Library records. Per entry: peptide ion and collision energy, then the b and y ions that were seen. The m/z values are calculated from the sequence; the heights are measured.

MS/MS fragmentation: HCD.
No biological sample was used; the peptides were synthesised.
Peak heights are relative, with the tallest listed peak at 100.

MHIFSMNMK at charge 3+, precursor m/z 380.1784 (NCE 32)
747.332|1% [b6]
616.291|22% [b5]
610.269|29% [y5]
529.259|10% [b4]
523.237|30% [y4]
504.244|1% [y8 2+]
431.191|1% [b7 2+]
392.196|89% [y3]
382.191|72% [b3]
379.172|3% [y6 2+]
308.649|2% [b5 2+]
278.153|50% [y2]
269.107|100% [b2]
147.113|50% [y1]

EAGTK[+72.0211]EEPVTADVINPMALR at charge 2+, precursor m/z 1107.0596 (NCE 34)
1854.963|3% [y16]
1654.847|17% [y15]
1525.804|20% [y14]
1396.762|100% [y13]
1299.709|7% [y12]
1200.641|27% [y11]
1099.593|16% [y10]
1028.556|13% [y9]
913.529|21% [y8]
817.357|4% [b7]
814.460|10% [y7]
701.376|15% [y6]
688.315|6% [b6]
587.333|24% [y5]
559.272|6% [b5]
359.240|5% [y3]
359.156|2% [b4]
288.203|4% [y2]
201.087|2% [b2]
175.119|12% [y1]

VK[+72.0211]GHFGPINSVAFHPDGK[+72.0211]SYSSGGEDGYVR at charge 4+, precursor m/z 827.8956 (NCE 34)
1745.761|9% [y16]
1563.807|19% [b14]
1426.748|9% [b13]
1208.642|8% [b11]
1189.512|11% [y11]
1144.017|6% [y21 2+]
1060.532|15% [b19 2+]
1026.449|82% [y10]
1022.542|8% [b9]
1017.016|30% [b18 2+]
939.417|75% [y9]
916.958|11% [b17 2+]
908.499|22% [b8]
852.385|94% [y8]
795.363|49% [y7]
782.407|16% [b14 2+]
738.342|17% [y6]
698.362|23% [b6]
641.341|24% [b5]
609.299|50% [y5]
555.291|14% [b10 2+]
511.775|12% [b9 2+]
494.272|100% [y4]
454.753|8% [b8 2+]
437.251|21% [y3]
398.211|4% [b7 2+]
357.213|6% [b3]
349.685|8% [b6 2+]
300.192|14% [b2]
274.187|15% [y2]
175.119|50% [y1]

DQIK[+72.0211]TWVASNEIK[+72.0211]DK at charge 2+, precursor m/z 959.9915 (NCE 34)
1562.806|5% [y12]
1362.690|20% [y11]
1261.642|19% [y10]
1075.563|24% [y9]
976.495|36% [y8]
905.457|12% [y7]
575.340|14% [y4]
557.293|6% [b4]
462.256|35% [y3]
357.177|100% [b3]
262.140|10% [y2]
244.093|92% [b2]
147.113|10% [y1]

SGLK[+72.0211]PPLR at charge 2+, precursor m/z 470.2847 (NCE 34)
852.530|1% [y7]
795.509|4% [y6]
682.425|22% [y5]
555.314|1% [b5]
482.309|100% [y4]
458.261|2% [b4]
385.256|7% [y3]
341.716|4% [y5 2+]
288.203|1% [y2]
258.145|7% [b3]
241.658|4% [y4 2+]
175.119|10% [y1]
145.061|2% [b2]

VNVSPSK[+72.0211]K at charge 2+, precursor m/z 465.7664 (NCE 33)
831.457|19% [y7]
717.414|38% [y6]
618.346|74% [y5]
531.314|97% [y4]
434.261|21% [y3]
400.219|2% [b4]
347.229|25% [y2]
313.187|9% [b3]
309.676|1% [y5 2+]
266.160|5% [y4 2+]
214.119|100% [b2]
147.113|7% [y1]